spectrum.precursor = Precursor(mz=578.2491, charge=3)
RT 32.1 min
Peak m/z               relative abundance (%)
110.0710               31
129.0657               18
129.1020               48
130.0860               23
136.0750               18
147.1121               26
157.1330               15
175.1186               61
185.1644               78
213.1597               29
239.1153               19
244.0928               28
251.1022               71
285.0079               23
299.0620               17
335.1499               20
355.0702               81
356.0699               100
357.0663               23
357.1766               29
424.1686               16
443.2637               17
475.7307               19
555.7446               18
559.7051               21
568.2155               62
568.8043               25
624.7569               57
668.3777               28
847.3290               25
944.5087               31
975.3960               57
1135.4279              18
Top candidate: GALDQLC[Carbamidomethyl]GAGGTC[Carbamidomethyl]HC[Carbamidomethyl]R [very high, 99%]
Elemental formula: C66H109N25O24S3
Theoretical neutral mass: 1731.7239 Da
Explained intensity: 36%
Backbone bonds with an ion: 8 of 15
Source protein: Laminin subunit alpha-5 (LAMA5, A0A8C0Z4K3)
Order taken from the database: G1-A2, L3-D4, G8-A9, G10-H14
Peak annotations:
imm(H) 110.0710
b2 129.0657
y1 175.1186
y2 335.1499
b4 357.1766
y7^2 424.1686
y10-NH3^2 559.7051
y10^2 568.2155
y11^2 624.7569
y7 847.3290
y9 975.3960
y10 1135.4279

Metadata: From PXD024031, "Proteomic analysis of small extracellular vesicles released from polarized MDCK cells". The sample comes from Canis lupus familiaris. Experimental condition: strain: MDCK; material: small extracellular vesicles (100,000 g pellet) from conditioned medium; medium: culture medium without fetal bovine serum. The protein sample was treated with trypsin for digestion. Spectra were acquired on Q Exactive.